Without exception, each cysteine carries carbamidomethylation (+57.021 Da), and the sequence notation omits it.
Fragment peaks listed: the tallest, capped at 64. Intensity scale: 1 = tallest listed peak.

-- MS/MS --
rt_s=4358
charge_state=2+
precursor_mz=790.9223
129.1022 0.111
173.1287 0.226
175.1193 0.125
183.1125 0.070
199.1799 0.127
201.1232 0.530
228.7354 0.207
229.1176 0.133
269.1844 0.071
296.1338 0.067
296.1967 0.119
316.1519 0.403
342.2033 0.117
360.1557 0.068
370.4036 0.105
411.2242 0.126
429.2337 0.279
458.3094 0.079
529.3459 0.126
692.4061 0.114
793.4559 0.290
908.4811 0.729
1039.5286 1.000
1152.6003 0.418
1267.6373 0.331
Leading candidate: LSLDLMDTYAALVR, 0.99
Modified residues: none
Matched intensity: 88%
Protein: Branched-chain-amino-acid aminotransferase (ilvE, A0A0H3CB77)
Protein positions: 276-289
Organism: Caulobacter vibrioides
Order taken from the database: L1-S2, A11-V13
Peak assignments:
1039.5286,y9
908.4811,y8
201.1232,b2
1152.6003,y10
316.1519,int(SLD)
1267.6373,y11
793.4559,y7
429.2337,b4
173.1287,a2
229.1176,int(LD)
529.3459,y5
411.2242,b4-18
175.1193,y1
296.1967,b3-18
342.2033,int(LDL)
692.4061,y6
458.3094,y4
183.1125,b2-18
360.1557,int(DLM)

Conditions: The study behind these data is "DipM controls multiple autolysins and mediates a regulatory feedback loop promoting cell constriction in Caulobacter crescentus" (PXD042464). Origin (species): Caulobacter vibrioides. Recorded for this sample: strain: NA1000 derivative; material: cells; extract: anti-FLAG co-immunoprecipitation after formaldehyde crosslinking. Cleaved with trypsin. Recorded with HCD fragmentation (instrument: Q Exactive Plus).